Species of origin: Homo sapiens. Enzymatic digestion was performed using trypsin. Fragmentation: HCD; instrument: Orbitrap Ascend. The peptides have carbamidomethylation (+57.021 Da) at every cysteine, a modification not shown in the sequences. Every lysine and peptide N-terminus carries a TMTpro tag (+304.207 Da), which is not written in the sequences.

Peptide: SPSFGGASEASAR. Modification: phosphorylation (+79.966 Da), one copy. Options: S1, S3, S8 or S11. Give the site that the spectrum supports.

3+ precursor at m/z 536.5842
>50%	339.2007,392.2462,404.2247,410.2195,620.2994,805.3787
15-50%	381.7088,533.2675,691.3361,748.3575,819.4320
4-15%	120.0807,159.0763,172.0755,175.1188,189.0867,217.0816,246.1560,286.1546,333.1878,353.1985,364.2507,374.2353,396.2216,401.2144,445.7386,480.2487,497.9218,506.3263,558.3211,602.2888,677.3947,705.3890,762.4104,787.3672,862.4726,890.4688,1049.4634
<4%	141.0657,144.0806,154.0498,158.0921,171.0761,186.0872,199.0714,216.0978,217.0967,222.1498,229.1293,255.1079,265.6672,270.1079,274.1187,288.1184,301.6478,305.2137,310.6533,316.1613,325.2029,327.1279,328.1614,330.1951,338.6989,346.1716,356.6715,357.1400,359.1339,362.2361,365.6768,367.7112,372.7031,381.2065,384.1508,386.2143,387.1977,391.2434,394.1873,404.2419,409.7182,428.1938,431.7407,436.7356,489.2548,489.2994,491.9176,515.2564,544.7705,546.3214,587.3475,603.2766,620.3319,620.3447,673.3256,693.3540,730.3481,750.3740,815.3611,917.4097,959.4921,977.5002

It is on S3, making the peptide SPS[Phospho]FGGASEASAR. Localization to S3 is in line with b1 at 392.2462 and b2 at 489.2994; localization to S1 is not. The ion evidence from y6 at 620.2994, y8 at 748.3575 and y9 at 805.3787 matches a modified S3 and not a modification on S8. Supporting ion data: y4 at 404.2247, y6 at 620.2994 and y9 at 805.3787. Fit: S3, not S11.

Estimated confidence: 98%
Labelled peaks: 620.2994 y6; 805.3787 y9; 392.2462 b1; 404.2247 y4; 748.3575 y8; 533.2675 y5; 691.3361 y7; 819.4320 b6-98; 120.0807 imm(F); 333.1878 y3; 175.1188 y1; 762.4104 b5-98; 558.3211 b3-98; 705.3890 b4-98; 890.4688 b7-98; 217.0816 int. SE; 189.0867 int. SE-28; 787.3672 y9-18; 602.2888 y6-18; 246.1560 y2; 364.2507 a1; 159.0763 int. AS; 158.0921 y1-17; 316.1613 y3-17; 515.2564 y5-18; 301.6478 y6-18^2; 141.0657 int. AS-18; 310.6533 y6^2; 270.1079 int. ASE-18; 305.2137 tag ion; 199.0714 int. SE-18; 365.6768 y8-18^2; 288.1184 int. ASE; 730.3481 y8-18; 387.1977 y4-17; 229.1293 y2-17; 673.3256 y7-18; 216.0978 int. GAS; 394.1873 y9-18^2; 489.2994 b2; 977.5002 b8-98; 386.2143 y4-18; 346.1716 y7^2; 603.2766 y6-17; 917.4097 b6; 186.0872 int. GGA